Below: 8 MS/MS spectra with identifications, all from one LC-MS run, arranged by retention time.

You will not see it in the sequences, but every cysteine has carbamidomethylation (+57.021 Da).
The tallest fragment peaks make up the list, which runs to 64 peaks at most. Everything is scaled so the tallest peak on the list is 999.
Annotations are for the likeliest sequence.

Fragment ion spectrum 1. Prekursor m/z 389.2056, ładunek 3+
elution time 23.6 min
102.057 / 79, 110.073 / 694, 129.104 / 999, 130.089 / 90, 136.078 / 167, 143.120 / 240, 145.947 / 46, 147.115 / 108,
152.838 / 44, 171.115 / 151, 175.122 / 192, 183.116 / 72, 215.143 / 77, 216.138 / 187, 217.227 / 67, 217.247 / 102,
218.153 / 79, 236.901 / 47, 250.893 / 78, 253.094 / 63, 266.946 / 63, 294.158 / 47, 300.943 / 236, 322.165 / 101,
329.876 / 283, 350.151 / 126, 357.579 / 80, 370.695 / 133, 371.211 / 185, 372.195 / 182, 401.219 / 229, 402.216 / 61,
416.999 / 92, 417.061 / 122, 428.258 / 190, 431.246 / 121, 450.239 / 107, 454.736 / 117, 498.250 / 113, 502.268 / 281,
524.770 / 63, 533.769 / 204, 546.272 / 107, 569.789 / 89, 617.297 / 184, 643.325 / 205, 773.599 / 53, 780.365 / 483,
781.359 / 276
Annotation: y1 +R at 175.122, y3 +PE at 401.219, y4 +T at 502.268, y5 +D at 617.297, y6 +Y at 780.365, y7(2+) +K at 454.736, y8(2+) +S at 498.250, y9(2+) +A at 533.769, b2 +VA at 171.115, a2 at 143.120, internal ASKY at 450.239, Imm-E at 102.057, Imm-Y at 136.078
Putative peptide: VASKYDTPER
Estimated probability: 0.99
Share of listed intensity explained: 31%; Neutral mass: 1164.595 Da

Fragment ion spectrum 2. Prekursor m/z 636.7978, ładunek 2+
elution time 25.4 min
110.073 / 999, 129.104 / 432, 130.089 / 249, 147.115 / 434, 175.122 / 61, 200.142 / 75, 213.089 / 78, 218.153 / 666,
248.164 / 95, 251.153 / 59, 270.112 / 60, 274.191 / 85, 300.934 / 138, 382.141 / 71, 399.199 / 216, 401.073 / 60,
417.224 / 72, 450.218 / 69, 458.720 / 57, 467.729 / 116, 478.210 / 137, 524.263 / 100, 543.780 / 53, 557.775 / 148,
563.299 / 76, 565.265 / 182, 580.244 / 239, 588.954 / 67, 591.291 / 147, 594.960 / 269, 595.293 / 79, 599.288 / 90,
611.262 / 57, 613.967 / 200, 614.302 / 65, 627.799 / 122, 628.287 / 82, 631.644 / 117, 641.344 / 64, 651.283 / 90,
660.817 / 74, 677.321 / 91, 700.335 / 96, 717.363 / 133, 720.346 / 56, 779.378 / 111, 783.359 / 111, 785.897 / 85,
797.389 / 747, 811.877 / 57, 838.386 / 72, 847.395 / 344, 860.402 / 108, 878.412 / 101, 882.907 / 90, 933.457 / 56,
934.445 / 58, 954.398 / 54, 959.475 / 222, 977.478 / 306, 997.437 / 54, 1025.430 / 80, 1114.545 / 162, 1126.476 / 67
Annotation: y1 +K at 147.115, y2 +T at 248.164, b7 at 954.398, b8 +A at 1025.430, b9 +T at 1126.476, y1-18 at 129.104, y1-17 at 130.089, a8 at 997.437, parent-18(2+) at 627.799, parent-17(2+) at 628.287
Putative peptide: MMYREENATK
Estimated probability: 0.90
Share of listed intensity explained: 17%; Neutral mass: 1271.581 Da

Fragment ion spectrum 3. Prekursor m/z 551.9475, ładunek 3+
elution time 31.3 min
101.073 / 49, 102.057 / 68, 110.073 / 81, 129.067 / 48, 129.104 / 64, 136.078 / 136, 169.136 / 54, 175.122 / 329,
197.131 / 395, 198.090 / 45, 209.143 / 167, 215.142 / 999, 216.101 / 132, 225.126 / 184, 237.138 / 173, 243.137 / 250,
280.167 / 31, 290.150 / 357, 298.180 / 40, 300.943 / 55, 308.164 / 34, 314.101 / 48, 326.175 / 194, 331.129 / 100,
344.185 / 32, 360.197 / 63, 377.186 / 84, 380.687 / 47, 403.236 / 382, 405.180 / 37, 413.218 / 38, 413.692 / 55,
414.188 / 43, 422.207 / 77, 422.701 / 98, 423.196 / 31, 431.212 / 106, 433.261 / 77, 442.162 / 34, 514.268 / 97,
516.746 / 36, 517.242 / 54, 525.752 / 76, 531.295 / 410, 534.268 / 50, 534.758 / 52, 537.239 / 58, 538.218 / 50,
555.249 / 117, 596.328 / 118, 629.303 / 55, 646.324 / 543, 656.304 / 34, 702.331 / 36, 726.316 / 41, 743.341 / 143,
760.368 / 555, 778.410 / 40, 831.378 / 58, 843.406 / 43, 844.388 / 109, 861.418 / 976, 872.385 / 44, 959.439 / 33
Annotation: y6 at 702.331, y7 +E at 831.378, y8 +Q at 959.439, b2 +HV at 237.138, b4 +PV at 433.261, b5 +Y at 596.328, b9(2+) at 534.268, y1-18 at 129.104, b9-17(2+) at 525.752, a2 at 209.143, Imm-Q at 101.073, Imm-E at 102.057, Imm-H at 110.073, Imm-Y at 136.078
Putative peptide: HVPVYVQEDM(ox)VGHK
Estimated probability: 0.90
Share of listed intensity explained: 13%; Neutral mass: 1652.821 Da

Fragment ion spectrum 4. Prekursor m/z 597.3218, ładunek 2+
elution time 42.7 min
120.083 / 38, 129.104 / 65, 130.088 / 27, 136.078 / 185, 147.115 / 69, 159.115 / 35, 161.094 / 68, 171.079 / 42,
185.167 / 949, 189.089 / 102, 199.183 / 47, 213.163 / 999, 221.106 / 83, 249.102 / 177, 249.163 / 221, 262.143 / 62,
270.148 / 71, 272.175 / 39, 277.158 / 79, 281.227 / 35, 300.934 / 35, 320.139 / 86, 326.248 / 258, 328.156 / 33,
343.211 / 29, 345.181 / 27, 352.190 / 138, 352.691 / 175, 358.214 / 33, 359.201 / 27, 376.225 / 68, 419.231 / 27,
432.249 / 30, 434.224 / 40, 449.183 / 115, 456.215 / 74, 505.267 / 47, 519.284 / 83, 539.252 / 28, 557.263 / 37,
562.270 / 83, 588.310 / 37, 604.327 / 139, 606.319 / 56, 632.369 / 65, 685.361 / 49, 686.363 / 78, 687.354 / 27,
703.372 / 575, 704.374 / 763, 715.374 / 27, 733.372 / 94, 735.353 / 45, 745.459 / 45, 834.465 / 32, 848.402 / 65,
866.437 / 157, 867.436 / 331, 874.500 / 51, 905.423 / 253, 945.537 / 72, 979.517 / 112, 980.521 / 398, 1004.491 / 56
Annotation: y1 +K at 147.115, y2 +D at 262.143, y4 +GI at 432.249, y5 +S at 519.284, y6 +I at 632.369, y7 +L at 745.459, y8 +E at 874.500, y9 +A at 945.537, b2 +(pyro)-QH at 249.102, b3 +A at 320.139, b4 +E at 449.183, b5 +L at 562.270, y1-18 at 129.104, y1-17 at 130.088, a2 at 221.106, parent-18(2+) at 588.310
Putative peptide: (pyro)-QHAELISGIDK
Estimated probability: 0.90
Share of listed intensity explained: 14%; Neutral mass: 1192.629 Da
Looks chimeric with: LVLYPTEQTK (2+), giving b2 at 213.163, b3 at 326.248, y3 at 376.225, y4 at 505.267, y5 at 606.319, y6 at 703.372, y7 at 866.437, y8 at 979.517

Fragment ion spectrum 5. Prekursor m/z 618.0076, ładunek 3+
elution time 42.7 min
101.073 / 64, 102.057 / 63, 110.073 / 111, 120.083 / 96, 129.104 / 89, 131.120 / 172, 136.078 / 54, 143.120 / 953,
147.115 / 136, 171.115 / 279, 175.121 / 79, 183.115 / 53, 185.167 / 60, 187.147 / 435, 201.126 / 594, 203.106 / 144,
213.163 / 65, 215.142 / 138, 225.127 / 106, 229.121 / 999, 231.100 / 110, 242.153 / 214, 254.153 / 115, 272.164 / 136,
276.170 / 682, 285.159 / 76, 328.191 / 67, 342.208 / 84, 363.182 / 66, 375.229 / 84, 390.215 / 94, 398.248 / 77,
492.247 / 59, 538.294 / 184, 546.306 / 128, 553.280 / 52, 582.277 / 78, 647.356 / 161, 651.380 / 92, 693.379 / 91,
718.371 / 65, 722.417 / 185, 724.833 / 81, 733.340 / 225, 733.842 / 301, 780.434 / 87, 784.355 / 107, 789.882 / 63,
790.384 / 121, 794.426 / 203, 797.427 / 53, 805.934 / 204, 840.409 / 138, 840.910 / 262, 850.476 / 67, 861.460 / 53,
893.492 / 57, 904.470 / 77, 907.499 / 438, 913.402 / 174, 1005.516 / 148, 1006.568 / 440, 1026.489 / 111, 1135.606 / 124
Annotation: y1 +R at 175.121, y4 +GAS at 390.215, y6 +GV at 546.306, y7 +T at 647.356, y8 +F at 794.426, y9 +V at 893.492, y11 +NQ at 1135.606, y13(2+) +HI at 693.379, y15(2+) +PQ at 805.934, b2 +LQ at 242.153, y15-17(2+) at 797.427, b2-17 at 225.127, Imm-Q at 101.073, Imm-H at 110.073, Imm-F at 120.083
Putative peptide: LQPQHINQVFTGVGASR
Estimated probability: 0.90
Share of listed intensity explained: 16%; Neutral mass: 1851.001 Da
Looks chimeric with: VEVGQAIYVEK (2+), giving y1 at 147.115, b2 at 229.121, b3 at 328.191, y3 at 375.229, y4 at 538.294, y5 at 651.380, y6 at 722.417, y7 at 850.476, y8 at 907.499, y9 at 1006.568

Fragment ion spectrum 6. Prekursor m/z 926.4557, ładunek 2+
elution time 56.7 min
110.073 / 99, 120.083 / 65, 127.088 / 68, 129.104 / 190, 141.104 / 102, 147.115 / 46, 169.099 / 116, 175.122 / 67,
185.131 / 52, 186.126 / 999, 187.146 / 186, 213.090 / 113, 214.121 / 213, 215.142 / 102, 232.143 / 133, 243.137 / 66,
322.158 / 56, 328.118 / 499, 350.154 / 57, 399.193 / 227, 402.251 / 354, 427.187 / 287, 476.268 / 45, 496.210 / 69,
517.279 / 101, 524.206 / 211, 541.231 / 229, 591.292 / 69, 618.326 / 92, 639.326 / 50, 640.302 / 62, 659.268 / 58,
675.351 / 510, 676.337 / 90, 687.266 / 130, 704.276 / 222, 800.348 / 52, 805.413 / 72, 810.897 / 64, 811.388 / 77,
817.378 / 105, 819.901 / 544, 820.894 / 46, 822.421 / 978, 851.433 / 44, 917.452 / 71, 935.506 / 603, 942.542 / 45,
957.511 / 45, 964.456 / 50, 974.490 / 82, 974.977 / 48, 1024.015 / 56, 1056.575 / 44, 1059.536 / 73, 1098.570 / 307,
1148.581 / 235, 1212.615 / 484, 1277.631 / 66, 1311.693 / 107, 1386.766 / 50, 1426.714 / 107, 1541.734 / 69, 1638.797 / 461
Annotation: y1 +R at 175.122, y2 +G at 232.143, y4 +GL at 402.251, y5 +D at 517.279, y6 +T at 618.326, y7 +G at 675.351, y8 +F at 822.421, y9 +I at 935.506, y10 +Y at 1098.570, y11 +N at 1212.615, y12 +V at 1311.693, y13 +D at 1426.714, y14 +D at 1541.734, y15 +P at 1638.797, y15(2+) at 819.901, b2 +NV at 214.121, b5 +PDD at 541.231, b6 +V at 640.302, y15-18(2+) at 810.897, y15-17(2+) at 811.388, b5-17 at 524.206, a2 at 186.126, parent-18(2+) at 917.452, internal PD at 213.090, internal PDD at 328.118, internal VPDD at 427.187, Imm-F at 120.083
Putative peptide: NVPDDVNYIFGTDGLGR
Estimated probability: 0.99
Share of listed intensity explained: 71%; Neutral mass: 1850.897 Da

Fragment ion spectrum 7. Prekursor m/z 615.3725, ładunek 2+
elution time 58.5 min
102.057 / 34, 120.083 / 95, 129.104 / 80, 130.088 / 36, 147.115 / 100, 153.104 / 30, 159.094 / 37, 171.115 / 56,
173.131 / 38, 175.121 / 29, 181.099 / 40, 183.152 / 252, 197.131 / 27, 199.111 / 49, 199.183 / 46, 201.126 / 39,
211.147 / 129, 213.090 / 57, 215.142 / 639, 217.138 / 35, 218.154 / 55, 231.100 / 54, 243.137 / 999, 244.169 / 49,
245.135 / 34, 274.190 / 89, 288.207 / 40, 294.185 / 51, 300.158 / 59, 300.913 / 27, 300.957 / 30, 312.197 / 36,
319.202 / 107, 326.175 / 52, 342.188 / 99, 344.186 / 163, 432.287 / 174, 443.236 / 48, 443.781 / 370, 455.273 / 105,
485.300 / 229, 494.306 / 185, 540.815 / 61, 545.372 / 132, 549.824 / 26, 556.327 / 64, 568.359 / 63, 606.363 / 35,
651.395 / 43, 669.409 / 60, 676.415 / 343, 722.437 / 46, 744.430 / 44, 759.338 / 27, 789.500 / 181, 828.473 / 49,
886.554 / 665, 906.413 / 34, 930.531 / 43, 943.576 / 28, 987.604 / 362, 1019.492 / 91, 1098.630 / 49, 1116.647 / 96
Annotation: y1 +K at 147.115, y2 +A at 218.154, y3 +T at 319.202, y4 +L at 432.287, y5 +I at 545.372, y6 +M at 676.415, y7 +I at 789.500, y8 +P at 886.554, y8(2+) at 443.781, y9 +T at 987.604, y9(2+) at 494.306, y10 +E at 1116.647, b2 +IE at 243.137, b3 +T at 344.186, y1-18 at 129.104, y1-17 at 130.088, y2-17 at 201.126, y9-18(2+) at 485.300, y10-18 at 1098.630, y10-18(2+) at 549.824, b3-18 at 326.175, a2 at 215.142, parent-18(2+) at 606.363, internal TP-28 at 171.115, internal TP-18 at 181.099, internal PI-28 at 183.152, internal TP at 199.111, internal PI at 211.147, internal ET-18 at 213.090, internal IM-28 at 217.138, internal ET at 231.100, internal IM at 245.135, internal TPI-18 at 294.185, internal TPI at 312.197, internal PIM at 342.188, internal TPIM at 443.236, internal PIMI at 455.273, internal PIMIL at 568.359, internal PIMILT at 669.409, Imm-E at 102.057
Putative peptide: IETPIMILTAK
Estimated probability: 0.99
Share of listed intensity explained: 85%; Neutral mass: 1228.730 Da

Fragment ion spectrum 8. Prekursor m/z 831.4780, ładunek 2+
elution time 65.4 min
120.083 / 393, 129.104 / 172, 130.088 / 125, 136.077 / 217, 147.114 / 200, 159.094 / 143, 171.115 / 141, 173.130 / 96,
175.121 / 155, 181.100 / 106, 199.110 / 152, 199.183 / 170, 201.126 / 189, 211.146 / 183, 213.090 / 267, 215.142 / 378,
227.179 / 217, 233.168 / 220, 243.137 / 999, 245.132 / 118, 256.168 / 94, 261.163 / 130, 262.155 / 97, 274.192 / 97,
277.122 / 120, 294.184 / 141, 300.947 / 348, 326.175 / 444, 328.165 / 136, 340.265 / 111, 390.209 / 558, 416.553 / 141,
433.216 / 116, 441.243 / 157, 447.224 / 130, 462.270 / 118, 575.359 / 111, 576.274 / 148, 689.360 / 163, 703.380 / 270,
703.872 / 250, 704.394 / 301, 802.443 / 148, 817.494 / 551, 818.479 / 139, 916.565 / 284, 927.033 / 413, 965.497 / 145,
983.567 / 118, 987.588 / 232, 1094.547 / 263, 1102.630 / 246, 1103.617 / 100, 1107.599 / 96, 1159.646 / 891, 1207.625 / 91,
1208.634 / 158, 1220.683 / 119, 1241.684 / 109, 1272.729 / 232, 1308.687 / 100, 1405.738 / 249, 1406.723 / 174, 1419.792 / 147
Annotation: y1 +R at 175.121, y2 +S at 262.155, y4 +TV at 462.270, y5 +L at 575.359, y6 +E at 704.394, y7 +L at 817.494, y8 +V at 916.565, y9 +A at 987.588, y10 +D at 1102.630, y11 +G at 1159.646, y12 +L at 1272.729, y13 +F at 1419.792, b2 +IE at 243.137, b3 +F at 390.209, y2-17 at 245.132, a2 at 215.142, internal FLGD at 433.216, Imm-F at 120.083
Putative peptide: IEFLGDAVLELTVSR
Estimated probability: 0.90
Share of listed intensity explained: 43%; Neutral mass: 1660.941 Da

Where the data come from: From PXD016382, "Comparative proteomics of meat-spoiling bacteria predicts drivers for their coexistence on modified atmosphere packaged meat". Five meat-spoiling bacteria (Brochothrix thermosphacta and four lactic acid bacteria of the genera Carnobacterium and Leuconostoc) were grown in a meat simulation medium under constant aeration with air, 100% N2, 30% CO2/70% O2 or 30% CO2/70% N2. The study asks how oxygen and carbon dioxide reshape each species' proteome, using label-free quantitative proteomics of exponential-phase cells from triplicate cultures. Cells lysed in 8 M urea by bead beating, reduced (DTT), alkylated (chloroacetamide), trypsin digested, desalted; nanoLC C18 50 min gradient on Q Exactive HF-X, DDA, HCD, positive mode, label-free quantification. Recorded for this sample: material: bacterial cells; medium: meat simulation medium; time: exponential growth phase. Proteins were cut into peptides with trypsin. Which instrument and fragmentation? Q Exactive HF-X and HCD.